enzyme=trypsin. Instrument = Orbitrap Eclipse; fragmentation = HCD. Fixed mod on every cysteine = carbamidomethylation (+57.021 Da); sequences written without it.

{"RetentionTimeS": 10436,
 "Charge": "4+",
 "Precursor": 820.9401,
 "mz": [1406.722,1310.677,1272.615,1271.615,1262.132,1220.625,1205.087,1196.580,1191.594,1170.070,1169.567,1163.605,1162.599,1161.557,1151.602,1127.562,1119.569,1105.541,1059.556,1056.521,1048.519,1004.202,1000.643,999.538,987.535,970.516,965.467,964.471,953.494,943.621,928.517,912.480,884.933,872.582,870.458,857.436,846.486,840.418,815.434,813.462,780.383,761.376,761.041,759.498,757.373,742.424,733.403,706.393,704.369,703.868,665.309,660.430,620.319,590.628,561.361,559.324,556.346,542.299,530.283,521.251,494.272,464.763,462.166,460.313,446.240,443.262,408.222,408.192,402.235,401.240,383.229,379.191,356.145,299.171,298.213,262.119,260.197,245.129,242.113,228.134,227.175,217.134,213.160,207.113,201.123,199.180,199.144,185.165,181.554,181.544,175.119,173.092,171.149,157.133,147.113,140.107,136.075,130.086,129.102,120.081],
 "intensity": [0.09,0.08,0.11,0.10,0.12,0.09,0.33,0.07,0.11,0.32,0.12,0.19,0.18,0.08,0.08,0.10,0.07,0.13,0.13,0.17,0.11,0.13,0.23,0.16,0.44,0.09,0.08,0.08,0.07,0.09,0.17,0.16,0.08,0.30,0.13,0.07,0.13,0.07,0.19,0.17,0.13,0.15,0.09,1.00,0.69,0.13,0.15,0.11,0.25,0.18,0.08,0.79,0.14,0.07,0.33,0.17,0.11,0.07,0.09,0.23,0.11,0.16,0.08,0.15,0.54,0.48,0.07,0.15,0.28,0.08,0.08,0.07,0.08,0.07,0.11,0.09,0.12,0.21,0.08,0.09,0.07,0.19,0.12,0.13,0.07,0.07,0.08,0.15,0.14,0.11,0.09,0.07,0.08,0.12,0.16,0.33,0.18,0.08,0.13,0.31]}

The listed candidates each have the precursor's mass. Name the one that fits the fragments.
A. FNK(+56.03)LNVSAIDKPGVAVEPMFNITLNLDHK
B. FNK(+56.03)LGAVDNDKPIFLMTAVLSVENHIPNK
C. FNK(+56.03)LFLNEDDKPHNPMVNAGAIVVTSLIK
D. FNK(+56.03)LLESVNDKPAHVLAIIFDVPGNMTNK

C fits best.

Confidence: 90%
Peak labels: F immonium at 120.081; y1-H2O at 129.102; y1-NH3 at 130.086; y1 at 147.113; y2 at 260.197; b2 at 262.119; b6-H2O++ at 401.240; b3 at 446.240; y4 at 460.313; b4-NH3 at 542.299; b4 at 559.324; y5 at 561.361; y6 at 660.430; b5 at 706.393; y7 at 759.498; b19+++ at 761.041; b19+++ iso1 at 761.376; y8 at 872.582; b14++ at 884.933; y9 at 943.621; y10 at 1000.643; b17++ at 1048.519; b18++ at 1105.541; b20++ at 1169.567; b20++ iso1 at 1170.070; b21-NH3++ at 1196.580; b21++ at 1205.087